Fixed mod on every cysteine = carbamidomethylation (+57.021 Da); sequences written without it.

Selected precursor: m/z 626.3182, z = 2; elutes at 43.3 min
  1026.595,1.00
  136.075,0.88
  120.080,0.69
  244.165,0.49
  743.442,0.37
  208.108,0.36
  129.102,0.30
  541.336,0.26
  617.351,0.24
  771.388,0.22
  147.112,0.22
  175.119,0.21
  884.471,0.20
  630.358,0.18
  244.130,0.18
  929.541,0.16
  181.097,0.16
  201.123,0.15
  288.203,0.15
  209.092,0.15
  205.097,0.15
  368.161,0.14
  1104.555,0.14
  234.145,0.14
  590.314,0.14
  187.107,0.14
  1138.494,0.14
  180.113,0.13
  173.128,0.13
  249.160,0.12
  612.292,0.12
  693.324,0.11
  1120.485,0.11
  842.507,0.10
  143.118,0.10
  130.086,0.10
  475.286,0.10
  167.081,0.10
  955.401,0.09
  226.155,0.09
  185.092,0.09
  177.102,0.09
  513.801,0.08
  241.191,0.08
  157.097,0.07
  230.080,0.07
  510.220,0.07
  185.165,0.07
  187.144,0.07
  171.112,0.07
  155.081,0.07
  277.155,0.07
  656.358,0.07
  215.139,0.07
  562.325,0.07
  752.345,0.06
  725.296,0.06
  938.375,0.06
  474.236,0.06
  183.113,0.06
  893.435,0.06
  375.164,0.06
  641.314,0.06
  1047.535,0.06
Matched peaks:
* 147.112 = y1 +K
* 244.165 = y2 +P
* 541.336 = y5 +PTV
* 656.358 = y6 +D
* 771.388 = y7 +D
* 884.471 = y8 +L
* 1047.535 = y9 +Y
* 1104.555 = y10 +G
* 205.097 = b2 +FG
* 368.161 = b3 +Y
* 129.102 = y1-H2O
* 130.086 = y1-NH3
* 226.155 = y2-H2O
* 177.102 = a2
* 120.080 = imm. F
* 136.075 = imm. Y
Candidate peptides:
1. FGYLDDPTVPK	almost certain, 99%
Mods: none
Formula: C59H86N12O18
Precursor mass error: +2.8 ppm
Matched intensity: 39%
Bonds covered: 8 of 10
Observed mass: 1250.622 Da
Order not fixed by the main ion series: P7-V9

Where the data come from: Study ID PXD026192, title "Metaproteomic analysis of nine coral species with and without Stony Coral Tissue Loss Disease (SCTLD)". Experimental condition: organism: Meandrina meandrites; material: coral nubbin (tissue with skeleton). The peptides come from proteins digested with trypsin. The data come from Orbitrap Fusion Lumos.